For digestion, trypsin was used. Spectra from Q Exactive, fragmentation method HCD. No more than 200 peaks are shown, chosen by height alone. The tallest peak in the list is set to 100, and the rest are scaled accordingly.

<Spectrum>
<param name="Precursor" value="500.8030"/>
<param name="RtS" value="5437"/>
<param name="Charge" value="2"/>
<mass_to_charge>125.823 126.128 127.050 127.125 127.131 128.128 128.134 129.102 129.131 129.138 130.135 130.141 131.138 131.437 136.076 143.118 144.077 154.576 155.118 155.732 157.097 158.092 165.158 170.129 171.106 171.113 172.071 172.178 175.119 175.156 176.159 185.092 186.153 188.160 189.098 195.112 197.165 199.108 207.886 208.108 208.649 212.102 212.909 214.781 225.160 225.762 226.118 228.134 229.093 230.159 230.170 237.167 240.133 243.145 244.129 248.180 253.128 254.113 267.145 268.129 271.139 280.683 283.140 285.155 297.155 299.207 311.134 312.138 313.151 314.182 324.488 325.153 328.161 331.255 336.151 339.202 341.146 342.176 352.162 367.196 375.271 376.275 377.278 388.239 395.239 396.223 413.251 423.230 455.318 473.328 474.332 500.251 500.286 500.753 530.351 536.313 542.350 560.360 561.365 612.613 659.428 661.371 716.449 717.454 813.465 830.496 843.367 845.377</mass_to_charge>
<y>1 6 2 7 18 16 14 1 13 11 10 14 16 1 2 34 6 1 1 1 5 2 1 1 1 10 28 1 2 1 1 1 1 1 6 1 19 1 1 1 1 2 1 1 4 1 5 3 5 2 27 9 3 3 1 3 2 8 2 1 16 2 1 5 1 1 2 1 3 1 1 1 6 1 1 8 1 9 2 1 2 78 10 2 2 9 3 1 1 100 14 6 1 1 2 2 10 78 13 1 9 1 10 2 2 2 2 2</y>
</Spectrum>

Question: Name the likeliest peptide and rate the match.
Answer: GINGVSPK(tmt)
Confidence: 99%

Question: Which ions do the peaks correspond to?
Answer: 473.328 [y2], 560.360 [y3], 376.275 [y1], 143.118 [a2], 172.071 [int(NG)], 230.170 [whole tag], 127.131 [reporter ion], 271.139 [int(NGV)], 131.138 [reporter ion], 128.128 [reporter ion], 128.134 [reporter ion], 474.332 [y2 M+1], 130.141 [reporter ion], 561.365 [y3 M+1], 129.131 [reporter ion], 129.138 [reporter ion], 716.449 [y5], 171.113 [b2], 542.350 [y3-H2O], 377.278 [y1 M+1], 130.135 [reporter ion], 659.428 [y4], 342.176 [b4], 127.125 [reporter ion], 126.128 [reporter ion], 144.077 [int(NG-CO)], 157.097 [int(GV)], 285.155 [b3], 226.118 [int(GVS-H2O)], 228.134 [int(IN)], 813.465 [y6-NH3], 830.496 [y6], 717.454 [y5 M+1], 267.145 [b3-H2O], 268.129 [b3-NH3], 314.182 [a4], 455.318 [y2-H2O], 244.129 [int(GVS)], 423.230 [b5-H2O], 185.092 [int(SP)], 325.153 [b4-NH3], 129.102 [int(GV-CO)]